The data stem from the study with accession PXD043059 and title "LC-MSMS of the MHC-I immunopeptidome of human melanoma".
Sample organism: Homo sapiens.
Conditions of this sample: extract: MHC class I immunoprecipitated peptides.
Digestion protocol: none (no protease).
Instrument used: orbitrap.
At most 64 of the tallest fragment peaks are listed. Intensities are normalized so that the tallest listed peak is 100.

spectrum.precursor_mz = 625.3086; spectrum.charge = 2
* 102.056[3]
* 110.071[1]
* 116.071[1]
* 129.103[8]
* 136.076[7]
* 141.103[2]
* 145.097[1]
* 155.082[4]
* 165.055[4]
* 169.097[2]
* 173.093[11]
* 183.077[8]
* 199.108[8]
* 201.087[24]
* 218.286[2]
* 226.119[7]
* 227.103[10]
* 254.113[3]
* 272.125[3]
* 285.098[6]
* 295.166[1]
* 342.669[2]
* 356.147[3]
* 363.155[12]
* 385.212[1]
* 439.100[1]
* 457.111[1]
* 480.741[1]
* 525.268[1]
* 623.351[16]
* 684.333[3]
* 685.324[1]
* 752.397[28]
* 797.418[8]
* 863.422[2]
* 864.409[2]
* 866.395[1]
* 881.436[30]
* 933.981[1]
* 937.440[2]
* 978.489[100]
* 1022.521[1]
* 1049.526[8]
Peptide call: EAAPEETRALY - 99%
Mods: none
Molecular formula: C54H84N14O20
Mass error: +3.2 ppm
Matched intensity: 82%
Source protein: ATP-dependent DNA helicase Q4 (RECQL4, O94761)
Protein positions: 32-42
Matched peaks: a1 102.06; Y immonium 136.08; internal AP-28 141.10; internal AP 169.10; a2 173.09; b2-18 183.08; internal PE-28 199.11; b2 201.09; internal PE 227.10; b3-18 254.11; b3 272.13; y2 295.17; internal PEE 356.15; y8-18^2+ 480.74; y9^2+ 525.27; y5 623.35; internal PEETRA 684.33; y6 752.40; y7-18 863.42; y7-17 864.41; b8-18 866.40; y7 881.44; b9-18 937.44; y8 978.49; y9 1049.53